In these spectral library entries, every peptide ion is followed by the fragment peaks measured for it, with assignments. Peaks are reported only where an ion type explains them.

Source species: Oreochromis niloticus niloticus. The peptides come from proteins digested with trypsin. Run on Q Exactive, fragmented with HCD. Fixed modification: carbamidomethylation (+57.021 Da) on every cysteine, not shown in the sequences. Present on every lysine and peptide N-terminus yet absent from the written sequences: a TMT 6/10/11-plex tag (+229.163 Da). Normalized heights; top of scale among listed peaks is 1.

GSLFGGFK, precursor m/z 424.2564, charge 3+
115.050:0.01(internal-GG)  120.081:1.00(imm(F))  177.102:0.07(internal-FG-CO)  205.097:0.02(internal-FG)
230.170:0.08(intact tag)  262.175:0.02(y2 2+)  287.192:0.03(b1)  346.228:0.06(a2)
374.223:0.17(b2)  376.275:0.31(y1)  459.312:0.13(a3)  469.298:0.01(b3-H2O)
487.307:0.24(b3)  523.344:0.05(y2)  580.365:0.04(y3)  606.382:0.02(a4)
634.376:0.03(b4)  637.387:0.08(y4)  691.397:0.02(b5)  720.425:0.01(a6)
748.418:0.02(b6)
Confidence: high

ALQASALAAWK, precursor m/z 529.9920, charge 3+
101.071:0.08(imm(Q))  115.087:0.08(internal-AA-CO)  141.066:0.08(internal-AS-H2O)  143.081:0.04(internal-AA)
157.133:0.12(internal-AL-CO)  159.077:0.01(internal-AS)  159.092:0.50(imm(W))  185.128:0.11(internal-AL)
230.129:0.05(internal-AW-CO)  230.170:0.45(intact tag)  256.165:0.02(internal-ALA)  258.124:0.04(internal-AW)
273.167:0.25(y2-NH3 2+)  273.212:0.06(a1)  281.680:0.03(y2 2+)  301.207:0.13(b1)
317.200:0.01(y3 2+)  359.249:0.01(y1-NH3)  376.275:1.00(y1)  386.296:0.04(a2)
414.291:0.35(b2)  514.355:0.03(a3)  525.322:0.01(b3-NH3)  542.350:0.39(b3)
545.326:0.02(y2-NH3)  562.355:0.83(y2)  585.391:0.03(a4)  613.387:0.25(b4)
633.392:0.58(y3)  672.424:0.04(a5)  682.409:0.41(b5-H2O)  700.419:0.38(b5)
704.429:0.35(y4)  743.460:0.09(a6)  753.445:0.17(b6-H2O)  771.456:0.81(b6)
817.510:0.05(y5)  884.538:0.11(b7)  888.548:0.01(y6)  955.574:0.06(b8)
1026.613:0.01(b9)
Confidence: high

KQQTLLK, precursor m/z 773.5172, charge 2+
230.170:1.00(intact tag)  376.275:0.41(y1)  472.800:0.04(b4 2+)  489.360:0.14(y2)
529.343:0.07(b5 2+)  559.434:0.07(a1)  585.886:0.05(b6 2+)  587.428:0.26(b1)
602.443:0.08(y3)  687.495:0.03(a2)  703.493:0.10(y4)  715.488:0.10(b2)
764.510:0.08(parent-H2O 2+)  765.006:0.09(parent-NH3 2+)  815.547:0.04(a3)  831.549:0.05(y5)
843.543:0.08(b3)  916.598:0.05(a4)  941.594:0.03(y6-H2O)  942.582:0.02(y6-NH3)
944.591:0.13(b4)  959.608:0.10(y6)  1029.685:0.04(a5)  1039.663:0.01(b5-H2O)
1057.676:0.13(b5)  1142.767:0.02(a6)  1170.757:0.15(b6)
Confidence: high

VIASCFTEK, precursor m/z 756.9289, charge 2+
120.081:0.04(imm(F))  133.043:0.06(imm(C(cam)))  230.170:1.00(intact tag)  301.244:0.29(a1)
329.239:0.47(b1)  376.276:0.33(y1)  414.328:0.04(a2)  442.323:0.23(b2)
505.319:0.08(y2)  513.361:0.16(b3)  600.394:0.07(b4)  606.368:0.11(y3)
732.428:0.03(a5)  753.435:0.07(y4)  760.424:0.06(b5)  907.486:0.04(b6)
913.473:0.04(y5)  1000.499:0.14(y6)  1008.539:0.03(b7)  1071.535:0.15(y7)
1137.589:0.04(b8)  1184.620:0.17(y8)
Confidence: high